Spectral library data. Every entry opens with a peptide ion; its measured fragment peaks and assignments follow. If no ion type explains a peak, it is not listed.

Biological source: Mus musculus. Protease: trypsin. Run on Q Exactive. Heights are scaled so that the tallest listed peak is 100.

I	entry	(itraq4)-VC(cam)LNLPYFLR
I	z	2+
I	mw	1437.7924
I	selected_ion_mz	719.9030
{1195.629, 100}[y9] {1178.600, 7}[y9-NH3] {1035.599, 37}[y8] {1004.535, 5}[b7] {922.515, 49}[y7] {905.489, 9}[y7-NH3] {808.472, 25}[y6] {791.447, 6}[y6-NH3]
{744.421, 40}[b5] {695.388, 64}[y5] {678.361, 32}[y5-NH3] {631.336, 64}[b4] {603.341, 8}[a4] {598.337, 5}[y4] {521.276, 9}[internal-LPYF] {517.293, 19}[b3]
{501.247, 6}[internal-C(cam)LNL] {489.297, 12}[a3] {435.271, 6}[y3] {418.245, 14}[y3-NH3] {408.192, 30}[internal-PYF] {404.208, 35}[b2] {388.164, 23}[internal-C(cam)LN] {376.214, 14}[a2]
{288.203, 8}[y2] {271.176, 9}[y2-NH3] {244.177, 24}[b1] {216.182, 23}[a1] {175.119, 65}[y1] {158.092, 11}[y1-NH3] {145.108, 78}[intact tag] {136.076, 28}[Y immonium]
{133.043, 5}[C(cam) immonium] {120.081, 29}[F immonium]
END
Confidence in the match: confident, 99%